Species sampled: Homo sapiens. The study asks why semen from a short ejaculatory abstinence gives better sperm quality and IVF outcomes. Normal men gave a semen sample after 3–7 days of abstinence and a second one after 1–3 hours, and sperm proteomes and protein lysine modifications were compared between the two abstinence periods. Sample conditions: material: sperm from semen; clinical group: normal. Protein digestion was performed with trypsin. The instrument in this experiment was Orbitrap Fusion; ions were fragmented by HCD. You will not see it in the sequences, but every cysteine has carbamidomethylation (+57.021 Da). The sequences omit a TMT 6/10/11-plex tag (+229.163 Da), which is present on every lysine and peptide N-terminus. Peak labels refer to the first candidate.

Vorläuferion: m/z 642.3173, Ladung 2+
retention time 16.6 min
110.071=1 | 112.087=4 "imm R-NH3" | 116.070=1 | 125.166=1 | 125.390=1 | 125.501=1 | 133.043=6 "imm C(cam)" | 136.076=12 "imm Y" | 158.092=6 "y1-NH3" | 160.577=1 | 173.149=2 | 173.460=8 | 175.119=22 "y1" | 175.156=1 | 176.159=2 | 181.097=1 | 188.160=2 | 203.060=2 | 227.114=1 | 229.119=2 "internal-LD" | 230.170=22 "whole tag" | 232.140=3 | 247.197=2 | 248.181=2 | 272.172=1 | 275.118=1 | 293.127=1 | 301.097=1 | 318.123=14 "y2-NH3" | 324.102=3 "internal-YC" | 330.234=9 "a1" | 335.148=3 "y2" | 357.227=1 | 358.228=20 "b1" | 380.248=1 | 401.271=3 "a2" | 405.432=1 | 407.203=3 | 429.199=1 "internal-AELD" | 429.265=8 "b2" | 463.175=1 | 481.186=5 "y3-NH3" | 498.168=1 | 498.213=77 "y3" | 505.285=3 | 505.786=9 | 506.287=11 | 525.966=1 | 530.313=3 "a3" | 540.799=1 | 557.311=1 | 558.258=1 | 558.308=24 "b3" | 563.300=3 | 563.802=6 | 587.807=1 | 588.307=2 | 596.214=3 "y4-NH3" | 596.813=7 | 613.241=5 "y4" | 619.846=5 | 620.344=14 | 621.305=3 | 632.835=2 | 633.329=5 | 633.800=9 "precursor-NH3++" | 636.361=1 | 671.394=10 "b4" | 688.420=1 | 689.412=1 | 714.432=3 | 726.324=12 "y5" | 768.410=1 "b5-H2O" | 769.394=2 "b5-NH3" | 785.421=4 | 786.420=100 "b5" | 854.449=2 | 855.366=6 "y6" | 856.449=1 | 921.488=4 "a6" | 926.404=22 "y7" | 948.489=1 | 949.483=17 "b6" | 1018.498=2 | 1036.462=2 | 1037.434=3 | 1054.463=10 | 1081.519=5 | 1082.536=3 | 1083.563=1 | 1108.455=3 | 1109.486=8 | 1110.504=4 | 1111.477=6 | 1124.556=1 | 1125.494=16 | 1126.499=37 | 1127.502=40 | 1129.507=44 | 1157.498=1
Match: QAELDYCR
Match confidence: almost certain
PTMs: only the fixed ones
Monoisotopic mass: 1282.6179 Da
Mass error: +1.7 ppm
Bonds covered: 7 of 7
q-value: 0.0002
Precursor neutral mass: 1282.620 Da